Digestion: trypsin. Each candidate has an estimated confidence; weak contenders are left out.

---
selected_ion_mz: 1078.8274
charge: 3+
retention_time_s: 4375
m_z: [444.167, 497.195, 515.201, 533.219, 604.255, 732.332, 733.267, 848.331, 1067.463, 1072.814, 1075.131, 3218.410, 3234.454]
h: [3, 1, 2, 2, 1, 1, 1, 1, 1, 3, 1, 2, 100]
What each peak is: b5-H2O (444.167); b6-H2O (515.201); b6 (533.219); b7 (604.255); b9 (848.331); parent-H2O³⁺ (1072.814); parent (3234.454)
First choice: SADSTAAEDPTAQFDGLKANEAYEFPMMVK (prob. 60%)
Neutral mass: 3233.460 Da